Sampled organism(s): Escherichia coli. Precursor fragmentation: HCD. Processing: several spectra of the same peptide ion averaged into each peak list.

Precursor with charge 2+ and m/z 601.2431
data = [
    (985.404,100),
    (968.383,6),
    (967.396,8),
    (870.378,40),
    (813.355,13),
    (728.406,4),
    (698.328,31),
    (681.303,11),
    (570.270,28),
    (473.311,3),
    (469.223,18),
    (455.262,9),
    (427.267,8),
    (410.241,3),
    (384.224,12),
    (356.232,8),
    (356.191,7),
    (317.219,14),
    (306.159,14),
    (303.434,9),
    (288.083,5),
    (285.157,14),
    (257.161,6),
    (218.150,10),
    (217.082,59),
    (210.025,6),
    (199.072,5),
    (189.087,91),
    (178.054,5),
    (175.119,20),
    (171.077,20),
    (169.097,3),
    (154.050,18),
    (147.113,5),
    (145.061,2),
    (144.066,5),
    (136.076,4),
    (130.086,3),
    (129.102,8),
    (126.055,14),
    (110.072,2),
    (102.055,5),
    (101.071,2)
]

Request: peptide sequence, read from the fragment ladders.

The precursor at m/z 601.2431 with charge 2+ has a neutral mass of 1200.472 Da.

y series (read from the C-terminus; start 19.018, water plus a proton):
y1 175.119: +156.101 = R
y2 306.159: +131.040 = M
y3 469.223: +163.064 = Y
y4 570.270: +101.047 = T
y5 698.328: +128.058 = Q
y6 813.355: +115.027 = D
y7 870.378: +57.023 = G
y8 985.404: +115.026 = D
Mass difference, last y ion to MH+: 216.07 = possibly C + L/I, or D + T, or E + S

So far the sequence reads {216.07}DGDQTYMR, with masses in place of the unread parts.

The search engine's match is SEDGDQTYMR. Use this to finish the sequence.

Gap 216.07 -> SE (216.075)
Its calculated mass is 1200.472 Da, and the precursor gives 1200.472.

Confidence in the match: 99%
Peak identities:
| m/z | ion |
|---|---|
| 101.071 | immonium Q |
| 102.055 | immonium E |
| 136.076 | immonium Y |
| 175.119 | y1 |
| 189.087 | a2 |
| 199.072 | b2-H2O |
| 217.082 | b2 |
| 288.083 | int(DGD) |
| 306.159 | y2 |
| 469.223 | y3 |
| 570.270 | y4 |
| 681.303 | y5-NH3 |
| 698.328 | y5 |
| 813.355 | y6 |
| 870.378 | y7 |
| 967.396 | y8-H2O |
| 968.383 | y8-NH3 |
| 985.404 | y8 |